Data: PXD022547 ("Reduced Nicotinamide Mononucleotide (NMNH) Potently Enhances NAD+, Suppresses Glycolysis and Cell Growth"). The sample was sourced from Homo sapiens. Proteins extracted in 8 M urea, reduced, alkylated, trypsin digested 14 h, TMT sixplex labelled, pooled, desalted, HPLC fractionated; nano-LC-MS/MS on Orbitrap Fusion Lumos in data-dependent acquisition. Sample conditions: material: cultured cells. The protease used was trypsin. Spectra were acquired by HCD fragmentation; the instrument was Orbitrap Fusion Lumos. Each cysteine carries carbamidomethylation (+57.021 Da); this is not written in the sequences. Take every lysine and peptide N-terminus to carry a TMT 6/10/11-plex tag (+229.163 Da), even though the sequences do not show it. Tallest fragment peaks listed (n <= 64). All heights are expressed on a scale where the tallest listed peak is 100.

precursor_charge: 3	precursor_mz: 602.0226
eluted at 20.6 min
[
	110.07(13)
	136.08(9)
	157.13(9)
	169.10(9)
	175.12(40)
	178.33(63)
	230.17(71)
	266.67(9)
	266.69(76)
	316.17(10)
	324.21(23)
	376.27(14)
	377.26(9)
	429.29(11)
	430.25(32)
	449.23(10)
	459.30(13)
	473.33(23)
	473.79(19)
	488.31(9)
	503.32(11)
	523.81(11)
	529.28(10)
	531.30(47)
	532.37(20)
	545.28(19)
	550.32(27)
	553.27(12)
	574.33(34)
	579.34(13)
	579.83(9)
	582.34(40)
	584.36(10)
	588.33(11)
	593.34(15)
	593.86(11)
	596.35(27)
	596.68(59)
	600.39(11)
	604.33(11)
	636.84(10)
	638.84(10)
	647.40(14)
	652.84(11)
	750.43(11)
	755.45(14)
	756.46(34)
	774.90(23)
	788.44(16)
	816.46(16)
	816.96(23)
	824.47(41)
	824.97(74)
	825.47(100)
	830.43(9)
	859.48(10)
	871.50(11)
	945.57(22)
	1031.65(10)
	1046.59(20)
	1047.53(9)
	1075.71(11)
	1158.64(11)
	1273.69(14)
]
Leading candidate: TKQEPDDKR 85%
Formula: C69[13C]12H137N18[15N]3O24; Calculated mass: 1803.0459 Da; Share of listed intensity explained: 26%; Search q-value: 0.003; Protein: Phosphoinositide 3-kinase regulatory subunit 4 (PIK3R4, Q99570); Location: 836-844; Species: Homo sapiens; Precursor neutral mass: 1803.046 Da; Order taken from the database: T1-E4, P5-D6
Assignments:
- y1, 175.12
- intact tag, 230.17
- y2²⁺, 266.69
- y3²⁺, 324.21
- y5²⁺, 430.25
- y2, 532.37
- b6²⁺, 579.34
- prec-NH3³⁺, 596.35
- b7²⁺, 636.84
- y3, 647.40
- y5, 859.48
- b4, 945.57